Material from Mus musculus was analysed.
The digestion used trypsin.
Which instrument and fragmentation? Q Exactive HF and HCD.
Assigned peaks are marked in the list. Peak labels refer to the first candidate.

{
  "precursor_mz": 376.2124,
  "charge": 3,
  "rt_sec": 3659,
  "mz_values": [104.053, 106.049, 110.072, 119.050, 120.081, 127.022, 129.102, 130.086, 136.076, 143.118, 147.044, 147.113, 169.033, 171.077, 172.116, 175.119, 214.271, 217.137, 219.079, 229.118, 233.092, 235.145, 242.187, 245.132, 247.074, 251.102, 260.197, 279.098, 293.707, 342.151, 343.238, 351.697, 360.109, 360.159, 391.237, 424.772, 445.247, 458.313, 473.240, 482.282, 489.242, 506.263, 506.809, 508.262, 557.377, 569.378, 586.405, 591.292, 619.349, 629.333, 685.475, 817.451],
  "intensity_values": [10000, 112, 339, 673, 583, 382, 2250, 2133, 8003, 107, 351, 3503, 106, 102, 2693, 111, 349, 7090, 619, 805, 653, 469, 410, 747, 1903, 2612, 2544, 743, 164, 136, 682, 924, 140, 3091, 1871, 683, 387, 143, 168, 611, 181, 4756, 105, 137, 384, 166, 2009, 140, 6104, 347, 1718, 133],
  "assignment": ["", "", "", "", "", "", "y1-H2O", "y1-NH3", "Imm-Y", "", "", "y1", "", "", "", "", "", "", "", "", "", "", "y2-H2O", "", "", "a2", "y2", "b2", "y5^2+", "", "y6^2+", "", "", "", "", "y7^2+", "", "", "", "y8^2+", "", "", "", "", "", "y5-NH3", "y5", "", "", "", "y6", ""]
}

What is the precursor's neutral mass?
Neutral mass = 3 × (m/z − 1.00728) = 1125.615 Da.

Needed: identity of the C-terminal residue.
Lysine [K].

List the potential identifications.
YDYVGRLLK (high)

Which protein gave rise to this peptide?
Membrane-associated progesterone receptor component 2 (Pgrmc2, Q80UU9), residues 188 to 196.

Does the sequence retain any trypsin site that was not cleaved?
1, located after R6.